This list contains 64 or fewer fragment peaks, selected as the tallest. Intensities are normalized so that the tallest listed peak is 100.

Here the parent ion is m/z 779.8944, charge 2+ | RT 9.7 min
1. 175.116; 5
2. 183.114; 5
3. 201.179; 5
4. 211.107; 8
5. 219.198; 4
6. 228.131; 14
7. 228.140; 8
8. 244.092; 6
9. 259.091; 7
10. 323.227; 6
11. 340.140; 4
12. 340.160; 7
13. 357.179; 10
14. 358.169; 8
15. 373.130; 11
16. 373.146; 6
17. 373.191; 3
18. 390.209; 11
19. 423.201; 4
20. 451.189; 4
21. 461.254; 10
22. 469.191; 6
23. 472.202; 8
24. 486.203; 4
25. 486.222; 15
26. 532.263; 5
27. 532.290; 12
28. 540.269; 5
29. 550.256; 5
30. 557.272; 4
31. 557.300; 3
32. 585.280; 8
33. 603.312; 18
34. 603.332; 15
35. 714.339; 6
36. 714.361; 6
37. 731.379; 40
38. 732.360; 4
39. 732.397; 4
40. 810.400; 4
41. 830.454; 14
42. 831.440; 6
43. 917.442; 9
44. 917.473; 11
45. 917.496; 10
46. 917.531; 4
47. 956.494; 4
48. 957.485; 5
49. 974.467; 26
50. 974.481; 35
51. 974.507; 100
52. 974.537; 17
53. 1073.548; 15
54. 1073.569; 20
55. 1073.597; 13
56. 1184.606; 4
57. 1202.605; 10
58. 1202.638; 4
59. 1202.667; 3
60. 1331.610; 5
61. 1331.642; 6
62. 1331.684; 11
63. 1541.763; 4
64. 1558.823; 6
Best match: LNEEVGSVQAAASQR
Estimated confidence: high, 99%
Other contenders: n/a
Modified residues: none | Elemental formula: C63H107N21O25 | Monoisotopic mass: 1557.7747 Da | Precursor error: -0.3 ppm | Explained intensity: 57% | Cleavages seen: 12 of 14 | Order not fixed by the main ion series: L1-N2, S13-Q14
Assigned peaks:
175.116	y(1)
390.209	y(3)
461.254	y(4)
532.290	y(5)
603.312	y(6)
731.379	y(7)
830.454	y(8)
917.473	y(9)
974.507	y(10)
1073.569	y(11)
1202.605	y(12)
1331.642	y(13)
228.131	b(2)
357.179	b(3)
486.222	b(4)
585.280	b(5)
714.361	y(7)-NH3
956.494	y(10)-H2O
957.485	y(10)-NH3
1184.606	y(12)-H2O
714.339	y(14)-H2O++
211.107	b(2)-NH3
469.191	b(4)-NH3
810.400	b(8)-H2O
244.092	int(NE)
259.091	int(EE)
358.169	int(AASQ)
472.202	int(NEEV)

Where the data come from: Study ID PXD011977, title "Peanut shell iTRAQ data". Species sampled: Arachis hypogaea. Conditions of this sample: run type: fraction series; material: shell; extract: high-pH reversed-phase peptide fraction; itraq channels: mixed treatment conditions. The peptides come from proteins digested with trypsin. Instrument | TripleTOF 5600.